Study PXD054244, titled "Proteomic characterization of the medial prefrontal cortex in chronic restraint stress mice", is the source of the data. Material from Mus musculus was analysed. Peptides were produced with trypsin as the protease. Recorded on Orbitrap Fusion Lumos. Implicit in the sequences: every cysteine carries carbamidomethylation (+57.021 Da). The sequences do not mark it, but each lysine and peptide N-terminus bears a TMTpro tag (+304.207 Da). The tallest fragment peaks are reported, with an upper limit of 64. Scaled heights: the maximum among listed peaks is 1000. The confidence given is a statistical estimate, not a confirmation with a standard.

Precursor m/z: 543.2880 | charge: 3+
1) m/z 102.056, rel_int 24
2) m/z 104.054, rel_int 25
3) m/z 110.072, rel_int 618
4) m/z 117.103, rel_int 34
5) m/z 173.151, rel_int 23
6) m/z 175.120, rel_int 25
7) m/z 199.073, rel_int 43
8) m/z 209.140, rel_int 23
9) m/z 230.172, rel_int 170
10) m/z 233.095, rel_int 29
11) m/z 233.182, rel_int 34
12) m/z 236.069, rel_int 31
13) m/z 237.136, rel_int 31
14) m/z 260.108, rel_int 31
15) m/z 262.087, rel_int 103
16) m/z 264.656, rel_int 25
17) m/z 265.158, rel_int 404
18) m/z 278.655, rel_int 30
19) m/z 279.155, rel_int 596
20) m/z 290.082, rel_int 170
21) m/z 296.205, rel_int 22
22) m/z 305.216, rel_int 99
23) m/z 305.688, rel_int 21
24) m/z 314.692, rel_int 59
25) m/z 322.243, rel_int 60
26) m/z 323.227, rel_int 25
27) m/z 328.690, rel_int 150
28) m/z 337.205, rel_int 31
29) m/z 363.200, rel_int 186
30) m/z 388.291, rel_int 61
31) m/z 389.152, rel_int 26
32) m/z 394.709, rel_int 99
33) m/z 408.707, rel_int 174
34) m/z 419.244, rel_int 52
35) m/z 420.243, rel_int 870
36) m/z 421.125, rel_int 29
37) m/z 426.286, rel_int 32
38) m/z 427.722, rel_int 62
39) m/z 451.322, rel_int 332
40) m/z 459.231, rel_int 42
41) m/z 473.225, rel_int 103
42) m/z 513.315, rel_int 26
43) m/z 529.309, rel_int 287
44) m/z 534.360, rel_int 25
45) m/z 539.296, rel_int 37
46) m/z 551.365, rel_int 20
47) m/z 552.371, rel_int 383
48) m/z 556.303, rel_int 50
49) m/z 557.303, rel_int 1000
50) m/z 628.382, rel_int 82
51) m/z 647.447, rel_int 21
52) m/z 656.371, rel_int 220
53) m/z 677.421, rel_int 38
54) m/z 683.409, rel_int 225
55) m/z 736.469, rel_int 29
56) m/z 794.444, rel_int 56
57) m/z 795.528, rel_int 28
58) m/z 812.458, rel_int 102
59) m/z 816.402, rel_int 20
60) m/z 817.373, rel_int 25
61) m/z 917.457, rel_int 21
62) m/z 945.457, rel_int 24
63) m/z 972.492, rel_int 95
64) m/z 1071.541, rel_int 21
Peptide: DHVCEMTK
Conf.: 99%
Precursor mass error: +4.1 ppm
Cleavages seen: 7 of 7
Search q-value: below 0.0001
Source protein: Tax1-binding protein 1 homolog (Tax1bp1, Q3UKC1)
Residues the ladder does not order: none
Ions assigned: 102.06 is imm E; 104.05 is imm M; 110.07 is imm H; 209.14 is internal HV-CO; 233.10 is internal MT; 237.14 is internal HV; 260.11 is internal VC; 262.09 is internal CE-CO; 279.16 is b2++; 290.08 is internal CE; 305.22 is whole tag; 328.69 is b3++; 389.15 is internal VCE; 408.71 is b4++; 420.24 is b1+; 421.13 is internal CEM; 451.32 is y1+; 473.23 is b5++; 529.31 is a2+; 534.36 is y2-H2O+; 539.30 is b2-H2O+; 552.37 is y2+; 557.30 is b2+; 628.38 is a3+; 656.37 is b3+; 683.41 is y3+; 794.44 is y4-H2O+; 812.46 is y4+; 816.40 is b4+; 917.46 is a5+; 945.46 is b5+; 972.49 is y5+; 1071.54 is y6+